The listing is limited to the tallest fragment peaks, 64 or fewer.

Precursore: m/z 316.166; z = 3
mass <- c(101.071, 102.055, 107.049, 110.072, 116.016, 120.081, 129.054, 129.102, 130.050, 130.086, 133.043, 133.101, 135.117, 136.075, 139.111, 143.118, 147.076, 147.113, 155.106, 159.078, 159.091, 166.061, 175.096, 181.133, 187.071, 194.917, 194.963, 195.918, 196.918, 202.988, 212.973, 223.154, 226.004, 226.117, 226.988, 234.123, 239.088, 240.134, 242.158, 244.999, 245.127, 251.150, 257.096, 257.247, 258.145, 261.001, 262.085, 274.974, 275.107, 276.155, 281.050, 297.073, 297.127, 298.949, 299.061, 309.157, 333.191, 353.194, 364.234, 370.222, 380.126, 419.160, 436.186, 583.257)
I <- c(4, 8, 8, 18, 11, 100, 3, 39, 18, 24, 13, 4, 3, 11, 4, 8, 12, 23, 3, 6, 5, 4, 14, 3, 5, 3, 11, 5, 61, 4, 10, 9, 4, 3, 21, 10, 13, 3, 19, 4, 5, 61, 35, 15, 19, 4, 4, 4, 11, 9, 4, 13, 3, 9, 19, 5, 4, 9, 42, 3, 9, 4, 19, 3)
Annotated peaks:
102.055 → E immonium
110.072 → H immonium
120.081 → F immonium
129.102 → y1-H2O
130.086 → y1-NH3
133.043 → C(cam) immonium
147.113 → y1
223.154 → a2
251.150 → b2
258.145 → y2-H2O
276.155 → y2
364.234 → b3
419.160 → y3-NH3
436.186 → y3
583.257 → y4
Suggested sequence: LHLFC[Carbamidomethyl]EK
Confidence: very strong, 99%
Runners-up: none
Modifications: carbamidomethylation on C5
Chemical formula: C43H67N11O11S
Backbone bonds with an ion: 5 of 6
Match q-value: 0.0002
Protein match: E3 ubiquitin-protein ligase TRIM21 (TRIM21, P19474)
Location: 99-105
Organism: Homo sapiens
Stretches of unproven order: L1-H2

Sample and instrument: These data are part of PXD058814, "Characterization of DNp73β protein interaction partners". Sample species: Homo sapiens. Sample details: strain: Saos-2; material: cells; extract: co-immunoprecipitate. The proteins were cleaved with trypsin. MS/MS on Q Exactive HF, fragmentation by HCD.